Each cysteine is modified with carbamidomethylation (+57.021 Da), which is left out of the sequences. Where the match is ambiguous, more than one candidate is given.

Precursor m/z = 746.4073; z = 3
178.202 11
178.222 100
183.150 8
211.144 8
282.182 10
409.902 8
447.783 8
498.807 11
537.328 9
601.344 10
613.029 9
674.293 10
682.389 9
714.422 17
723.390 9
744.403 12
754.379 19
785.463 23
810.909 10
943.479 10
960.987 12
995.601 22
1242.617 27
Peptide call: [Gln->pyro-Glu]-QVYYHVLGLGEPLALK[GG]SPR - probable, 90%
Monoisotopic mass: 2236.2004 Da; Precursor error: -0.2 ppm; Backbone bonds with an ion: 6 of 18; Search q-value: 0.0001; Measured neutral mass: 2236.200 Da
Ion assignments:
178.202 11 unassigned
178.222 100 unassigned
183.150 8 unassigned
211.144 8 unassigned
282.182 10 internal PLA
409.902 8 unassigned
447.783 8 unassigned
498.807 11 unassigned
537.328 9 unassigned
601.344 10 y4
613.029 9 unassigned
674.293 10 b5
682.389 9 unassigned
714.422 17 y5
723.390 9 unassigned
744.403 12 unassigned
754.379 19 unassigned
785.463 23 y6
810.909 10 unassigned
943.479 10 b8
960.987 12 unassigned
995.601 22 y8
1242.617 27 b11

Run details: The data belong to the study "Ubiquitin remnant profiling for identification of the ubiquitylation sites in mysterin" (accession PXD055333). The sample was taken from Homo sapiens. Conditions of this sample: strain: HEK293T; material: cells; extract: K-ε-GG ubiquitin remnant peptide enrichment. Protein digestion was performed with trypsin. Measured on Orbitrap Fusion Lumos (HCD).